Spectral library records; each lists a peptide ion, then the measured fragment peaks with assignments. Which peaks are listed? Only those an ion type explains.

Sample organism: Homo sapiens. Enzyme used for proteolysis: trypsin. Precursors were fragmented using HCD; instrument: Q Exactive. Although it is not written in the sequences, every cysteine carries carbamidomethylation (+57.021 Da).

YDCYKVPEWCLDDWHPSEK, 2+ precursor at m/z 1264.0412
[110.071] 31 "Imm-H"
[129.102] 95 "y1-H2O"
[133.043] 72 "Imm-C(cam)"
[136.075] 49 "Imm-Y"
[235.119] 28 "int(HP)"
[258.144] 15 "y2-H2O"
[276.065] 23 "int(DC)"
[276.155] 25 "y2"
[279.097] 42 "b2"
[292.165] 103 "int(YK)"
[296.106] 63 "int(CY-CO)"
[296.124] 32 "int(PSE-H2O)"
[314.134] 26 "int(PSE)"
[324.101] 75 "int(CY)"
[324.145] 16 "int(WH)"
[345.177] 13 "y3-H2O"
[363.187] 44 "y3"
[391.234] 18 "int(YKV)"
[411.133] 34 "a3"
[439.127] 485 "b3"
[442.229] 45 "y4-H2O"
[452.195] 102 "int(CYK)"
[460.239] 571 "y4"
[551.264] 90 "int(CYKV)"
[567.223] 15 "int(DCYK)"
[574.195] 122 "a4"
[579.287] 47 "y5-H2O"
[597.298] 102 "y5"
[602.190] 180 "b4"
[712.276] 15 "b5-H2O"
[730.285] 171 "b5"
[765.364] 14 "y6-H2O"
[783.377] 216 "y6"
[801.361] 139 "a6"
[811.342] 241 "b6-H2O"
[829.353] 999 "b6"
[849.860] 31 "y13++"
[898.406] 116 "y7"
[926.405] 18 "b7"
[963.444] 30 "y15++"
[1013.422] 48 "y8"
[1034.421] 19 "b15++"
[1055.445] 32 "b8"
[1074.434] 18 "b16-NH3++"
[1124.991] 35 "y17++"
[1125.492] 57 "y17++ 13C"
[1126.515] 43 "y9"
[1190.985] 13 "b18++"
[1191.486] 28 "b18++ 13C"
[1255.030] 37 "prec-H2O++"
[1286.546] 67 "y10"
[1472.623] 72 "y11"
[1601.664] 26 "y12"
[1629.675] 27 "b12"
[1680.709] 80 "y13-H2O"
[1698.719] 961 "y13"
[1744.695] 46 "b13"
[1779.781] 17 "y14-H2O"
[1797.789] 134 "y14"
[2067.837] 68 "b15"
[2068.839] 94 "b15 13C"
Confidence: 99%

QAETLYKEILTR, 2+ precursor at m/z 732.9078
[101.071] 69 "a1"
[102.055] 51 "Imm-E"
[112.087] 16 "Imm-R-NH3"
[136.076] 109 "Imm-Y"
[158.092] 17 "y1-NH3"
[172.108] 95 "a2"
[175.119] 214 "y1"
[182.092] 113 "b2-H2O"
[183.076] 60 "b2-NH3"
[187.144] 38 "int(TL-CO)"
[197.128] 36 "int(TL-H2O)"
[200.103] 152 "b2"
[213.087] 50 "int(ET-H2O)"
[215.139] 16 "int(TL)"
[231.097] 42 "int(ET)"
[276.166] 70 "y2"
[284.124] 19 "int(AET-H2O)"
[292.165] 37 "int(YK)"
[302.134] 17 "int(AET)"
[311.135] 76 "b3-H2O"
[312.119] 72 "b3-NH3"
[329.146] 108 "b3"
[389.249] 94 "y3"
[412.182] 71 "b4-H2O"
[413.165] 172 "b4-NH3"
[430.192] 35 "b4"
[461.772] 47 "y7++"
[502.335] 141 "y4"
[518.312] 19 "y8++"
[525.266] 60 "b5-H2O"
[526.251] 47 "b5-NH3"
[568.838] 79 "y9++"
[624.350] 58 "y10-H2O++"
[631.377] 285 "y5"
[633.357] 90 "y10++"
[668.877] 119 "y11++"
[688.328] 33 "b6-H2O"
[723.900] 729 "prec-H2O++"
[724.395] 999 "prec-NH3++"
[759.471] 415 "y6"
[905.509] 19 "y7-NH3"
[922.534] 800 "y7"
[946.453] 42 "b8-NH3"
[1035.619] 289 "y8"
[1136.667] 345 "y9"
[1247.706] 31 "y10-H2O"
[1265.711] 322 "y10"
[1336.752] 71 "y11"
Confidence: 99%

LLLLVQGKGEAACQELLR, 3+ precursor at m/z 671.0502
[101.071] 116 "Imm-Q"
[133.043] 47 "Imm-C(cam)"
[175.119] 218 "y1"
[185.165] 82 "int(LV-CO)"
[186.124] 78 "int(GK)"
[199.180] 851 "a2"
[200.140] 43 "int(VQ-CO)"
[213.160] 63 "int(LV)"
[227.175] 999 "b2"
[228.134] 159 "int(VQ)"
[288.202] 56 "y2"
[289.095] 54 "int(CQ)"
[314.182] 54 "int(QGK)"
[326.243] 82 "int(LLV)"
[340.259] 340 "b3"
[341.218] 66 "int(LVQ)"
[384.260] 121 "y3-NH3"
[401.290] 68 "y3"
[409.713] 28 "y6++"
[439.326] 63 "int(LLLV)"
[453.342] 59 "b4"
[454.300] 29 "int(LLVQ)"
[530.329] 92 "y4"
[637.829] 124 "y11++"
[641.363] 28 "y5-NH3"
[658.387] 170 "y5"
[666.339] 258 "y12++"
[721.364] 260 "y13-H2O++"
[721.858] 394 "y13-NH3++"
[730.369] 189 "y13++"
[770.895] 29 "y14-H2O++"
[771.395] 48 "y14-NH3++"
[779.902] 443 "y14++"
[818.419] 278 "y6"
[827.446] 35 "y15-H2O++"
[827.938] 53 "y15-NH3++"
[836.445] 360 "y15++"
[883.978] 36 "y16-H2O++"
[889.455] 271 "y7"
[892.986] 436 "y16++"
[949.532] 68 "y17++"
[960.491] 277 "y8"
[1089.534] 102 "y9"
[1146.555] 652 "y10"
[1274.652] 83 "y11"
[1331.672] 323 "y12"
[1442.703] 28 "y13-NH3"
[1459.729] 85 "y13"
Confidence: 99%

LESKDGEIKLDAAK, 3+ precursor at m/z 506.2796
[102.055] 72 "Imm-E"
[129.102] 999 "y1-H2O"
[130.086] 226 "y1-NH3"
[147.113] 266 "y1"
[187.071] 31 "int(GE)"
[198.123] 31 "int(SK-H2O)"
[200.139] 33 "y2-H2O"
[215.139] 517 "a2"
[216.133] 129 "int(SK)"
[218.150] 99 "y2"
[229.118] 28 "int(LD)"
[242.186] 13 "int(IK)"
[243.134] 267 "b2"
[289.187] 191 "y3"
[300.156] 43 "int(GEI)"
[302.099] 48 "int(DGE)"
[313.151] 14 "int(SKD-H2O)"
[323.200] 55 "y6++"
[330.166] 21 "b3"
[331.161] 63 "int(SKD)"
[357.213] 13 "int(KLD)"
[371.192] 24 "int(LDAA)"
[379.742] 101 "y7++"
[404.213] 100 "y4"
[415.182] 30 "int(DGEI)"
[425.569] 40 "y12+++"
[428.249] 35 "int(GEIK)"
[430.192] 25 "int(KDGE)"
[472.774] 65 "y9++"
[499.286] 68 "y5-H2O"
[517.297] 292 "y5"
[530.288] 98 "y10++"
[573.286] 33 "b5"
[594.335] 131 "y11++"
[602.314] 26 "a6"
[614.822] 14 "b11++"
[628.846] 52 "y12-H2O++"
[630.308] 76 "b6"
[637.850] 504 "y12++"
[645.392] 200 "y6"
[650.347] 14 "b12++"
[693.366] 200 "y13-H2O++"
[702.371] 195 "y13++"
[741.338] 59 "b7-H2O"
[758.476] 97 "y7"
[759.349] 128 "b7"
[872.428] 54 "b8"
[887.521] 24 "y8"
[944.541] 161 "y9"
[1041.557] 26 "y10-H2O"
[1059.567] 261 "y10"
Confidence: 99%